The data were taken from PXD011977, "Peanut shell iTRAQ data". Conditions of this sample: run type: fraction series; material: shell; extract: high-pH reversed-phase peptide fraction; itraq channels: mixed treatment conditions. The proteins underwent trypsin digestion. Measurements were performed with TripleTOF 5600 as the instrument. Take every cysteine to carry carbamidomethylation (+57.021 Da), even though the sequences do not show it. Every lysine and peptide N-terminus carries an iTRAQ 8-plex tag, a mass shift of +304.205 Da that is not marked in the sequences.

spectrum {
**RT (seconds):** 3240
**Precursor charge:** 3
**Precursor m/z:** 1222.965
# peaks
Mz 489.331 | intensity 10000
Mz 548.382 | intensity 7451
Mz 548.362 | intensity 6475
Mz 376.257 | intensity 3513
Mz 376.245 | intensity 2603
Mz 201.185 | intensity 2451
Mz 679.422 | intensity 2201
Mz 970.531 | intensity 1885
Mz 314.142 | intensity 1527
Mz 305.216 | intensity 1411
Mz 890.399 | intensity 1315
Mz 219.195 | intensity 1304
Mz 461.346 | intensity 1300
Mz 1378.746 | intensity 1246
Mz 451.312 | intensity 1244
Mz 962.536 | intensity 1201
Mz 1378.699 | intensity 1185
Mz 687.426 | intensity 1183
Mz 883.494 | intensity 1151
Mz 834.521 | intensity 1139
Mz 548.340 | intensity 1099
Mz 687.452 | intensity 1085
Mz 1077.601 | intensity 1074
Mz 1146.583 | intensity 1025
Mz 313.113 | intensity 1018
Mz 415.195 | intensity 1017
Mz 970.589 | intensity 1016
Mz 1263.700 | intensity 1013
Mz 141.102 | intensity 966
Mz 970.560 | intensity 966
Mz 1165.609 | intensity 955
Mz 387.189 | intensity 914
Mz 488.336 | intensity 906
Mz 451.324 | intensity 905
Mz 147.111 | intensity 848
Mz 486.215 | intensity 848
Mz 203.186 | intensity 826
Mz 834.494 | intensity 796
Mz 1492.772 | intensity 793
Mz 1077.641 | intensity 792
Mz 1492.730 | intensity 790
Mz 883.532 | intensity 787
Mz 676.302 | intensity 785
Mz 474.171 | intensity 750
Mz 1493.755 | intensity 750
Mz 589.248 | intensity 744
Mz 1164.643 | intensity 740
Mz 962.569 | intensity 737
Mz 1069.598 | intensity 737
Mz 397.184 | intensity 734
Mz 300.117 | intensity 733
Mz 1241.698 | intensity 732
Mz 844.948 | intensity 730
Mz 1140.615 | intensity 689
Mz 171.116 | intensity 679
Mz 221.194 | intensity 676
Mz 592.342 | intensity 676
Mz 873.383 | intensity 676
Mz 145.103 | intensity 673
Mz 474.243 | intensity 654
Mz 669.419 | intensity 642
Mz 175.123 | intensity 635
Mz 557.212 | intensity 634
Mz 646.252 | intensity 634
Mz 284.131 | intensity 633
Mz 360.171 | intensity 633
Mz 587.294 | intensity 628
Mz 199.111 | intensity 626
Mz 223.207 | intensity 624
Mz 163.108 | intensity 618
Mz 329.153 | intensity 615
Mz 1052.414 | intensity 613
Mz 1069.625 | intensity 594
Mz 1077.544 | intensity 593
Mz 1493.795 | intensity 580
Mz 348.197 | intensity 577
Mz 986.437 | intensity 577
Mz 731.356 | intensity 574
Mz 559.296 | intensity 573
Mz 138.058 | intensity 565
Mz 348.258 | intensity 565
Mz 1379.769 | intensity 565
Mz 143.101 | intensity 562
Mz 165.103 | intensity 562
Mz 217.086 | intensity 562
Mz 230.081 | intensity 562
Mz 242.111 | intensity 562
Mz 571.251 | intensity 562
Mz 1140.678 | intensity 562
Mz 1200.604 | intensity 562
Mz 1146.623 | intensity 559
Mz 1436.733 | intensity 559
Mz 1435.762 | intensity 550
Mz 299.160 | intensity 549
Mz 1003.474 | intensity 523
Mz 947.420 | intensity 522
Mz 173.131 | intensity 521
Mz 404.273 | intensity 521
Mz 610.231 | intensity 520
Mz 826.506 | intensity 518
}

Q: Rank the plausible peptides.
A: ALPTFQDSVDGGLTVFCPTDTAVSGFMPK
Estimated probability: 0.99

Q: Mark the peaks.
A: 451.324 is y1; 548.362 is y2; 679.422 is y3; 883.494 is y5; 970.531 is y6; 1069.598 is y7; 1241.698 is y9; 376.245 is b1; 489.331 is b2; 687.426 is b4; 834.494 is b5; 962.569 is b6; 1077.601 is b7; 1164.643 is b8; 1263.700 is b9; 1378.699 is b10; 1435.762 is b11; 1492.772 is b12; 669.419 is b4-H2O; 1146.623 is b8-H2O; 348.258 is a1; 461.346 is a2; 387.189 is int(DTAV); 305.216 is tag ion

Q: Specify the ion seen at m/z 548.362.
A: mz=548.362; ion=y2; description=the last 2 residues (PK), charge 1+

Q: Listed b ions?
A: b1, b2, b4, b5, b6, b7, b8, b9, b10, b11 and b12.